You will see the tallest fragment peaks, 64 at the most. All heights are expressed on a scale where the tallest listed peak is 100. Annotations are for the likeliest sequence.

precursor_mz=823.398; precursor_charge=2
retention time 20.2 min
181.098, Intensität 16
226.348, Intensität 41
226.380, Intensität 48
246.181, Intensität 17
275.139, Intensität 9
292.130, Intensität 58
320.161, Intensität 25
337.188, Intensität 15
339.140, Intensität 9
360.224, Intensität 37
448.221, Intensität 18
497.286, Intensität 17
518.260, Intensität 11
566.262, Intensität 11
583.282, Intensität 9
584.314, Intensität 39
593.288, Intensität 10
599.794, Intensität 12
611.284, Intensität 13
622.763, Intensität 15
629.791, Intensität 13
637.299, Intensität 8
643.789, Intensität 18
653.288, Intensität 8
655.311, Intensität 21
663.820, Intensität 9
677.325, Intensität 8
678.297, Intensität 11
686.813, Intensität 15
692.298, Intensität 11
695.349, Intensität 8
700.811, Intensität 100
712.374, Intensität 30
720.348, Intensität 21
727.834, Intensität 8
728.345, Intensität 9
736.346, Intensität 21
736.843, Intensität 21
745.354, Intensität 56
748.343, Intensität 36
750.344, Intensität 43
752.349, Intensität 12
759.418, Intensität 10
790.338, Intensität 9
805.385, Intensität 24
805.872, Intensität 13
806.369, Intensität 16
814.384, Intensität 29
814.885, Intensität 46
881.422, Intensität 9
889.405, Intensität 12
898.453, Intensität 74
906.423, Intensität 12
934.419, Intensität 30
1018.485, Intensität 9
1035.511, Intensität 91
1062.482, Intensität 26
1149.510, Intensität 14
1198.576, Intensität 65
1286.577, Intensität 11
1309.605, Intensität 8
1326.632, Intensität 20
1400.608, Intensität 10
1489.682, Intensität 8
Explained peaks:
246.181  y2
360.224  y3
497.286  y4
584.314  y5
712.374  y6
898.453  y7
1035.511  y8
518.260  y8^2+
1198.576  y9
599.794  y9^2+
1326.632  y10
663.820  y10^2+
745.354  y11^2+
320.161  b3
448.221  b4
611.284  b5
748.343  b6
934.419  b7
1062.482  b8
1149.510  b9
1286.577  b10
643.789  b10^2+
1400.608  b11
700.811  b11^2+
750.344  b12^2+
695.349  y6-17
881.422  y7-17
1018.485  y8-17
1309.605  y10-17
655.311  y10-17^2+
736.346  y11-18^2+
736.843  y11-17^2+
692.298  b11-17^2+
720.348  a6
906.423  a7
814.384  precursor-18^2+
814.885  precursor-17^2+
292.130  internal-YQ
339.140  internal-SHN
Likeliest peptide: GVYQYHWQSHNVK (99%)
Calculated mass: 1644.7797 Da | Cleavages seen: 11 of 12 | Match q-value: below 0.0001 | Protein: Unconventional myosin-Ie (MYO1E, Q12965) | Position in protein: 5-17 | Organism: Homo sapiens | Order not fixed by the main ion series: G1-V2

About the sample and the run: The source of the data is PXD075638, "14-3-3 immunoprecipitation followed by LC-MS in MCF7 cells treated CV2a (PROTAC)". Sample species: Homo sapiens. Protein cleavage by trypsin. Note that the data were acquired on Orbitrap Exploris 480 with HCD fragmentation.